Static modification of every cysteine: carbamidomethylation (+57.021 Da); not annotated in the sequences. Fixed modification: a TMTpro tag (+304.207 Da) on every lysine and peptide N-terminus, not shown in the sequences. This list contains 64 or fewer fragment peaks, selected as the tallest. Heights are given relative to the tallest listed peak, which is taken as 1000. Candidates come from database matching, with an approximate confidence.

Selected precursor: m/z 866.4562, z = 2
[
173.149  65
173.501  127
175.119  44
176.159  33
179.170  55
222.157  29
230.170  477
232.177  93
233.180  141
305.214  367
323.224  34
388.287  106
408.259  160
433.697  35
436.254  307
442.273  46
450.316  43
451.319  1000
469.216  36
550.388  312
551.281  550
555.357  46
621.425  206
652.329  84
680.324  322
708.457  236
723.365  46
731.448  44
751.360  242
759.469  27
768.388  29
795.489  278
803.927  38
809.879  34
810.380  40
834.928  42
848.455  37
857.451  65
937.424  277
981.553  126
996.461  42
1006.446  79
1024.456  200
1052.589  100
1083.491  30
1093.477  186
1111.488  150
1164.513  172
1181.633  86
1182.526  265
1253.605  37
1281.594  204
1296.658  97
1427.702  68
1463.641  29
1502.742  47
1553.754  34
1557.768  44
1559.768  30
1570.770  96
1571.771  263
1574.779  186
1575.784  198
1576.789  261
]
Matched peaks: 451.319 y1 +K; 550.388 y2 +V; 621.425 y3 +A; 708.457 y4 +S; 795.489 y5 +S; 981.553 y7 +DA; 1052.589 y8 +A; 1181.633 y9 +E; 1296.658 y10 +D; 436.254 b1 +M; 551.281 b2 +D; 680.324 b3 +E; 751.360 b4 +A; 937.424 b6 +DA; 1024.456 b7 +S; 1111.488 b8 +S; 1182.526 b9 +A; 1281.594 b10 +V; 1006.446 b7-18; 1093.477 b8-18; 1164.513 b9-18; 408.259 a1; 652.329 a3; 723.365 a4; 996.461 a7; 1083.491 a8; 1253.605 a10; 857.451 parent-18(2+); 305.214 cleaved tag
Peptide call: MDEADASSAVK
Reliability: firm
Modifications: only the fixed ones
Chemical formula: C60[13C]14H124N14[15N]4O26S
Calculated mass: 1730.9006 Da
Protein match: TAR DNA-binding protein 43 (Tardbp, A0A8I6GLU8)
Location: 85-95
Protein's organism: Rattus norvegicus
Measured neutral mass: 1730.898 Da
Stretches of unproven order: D5-A6

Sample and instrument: Species: Rattus norvegicus. Experimental condition: material: whole brain. Cleaved with trypsin. Instrument used: Orbitrap Fusion. Fragmentation used: HCD.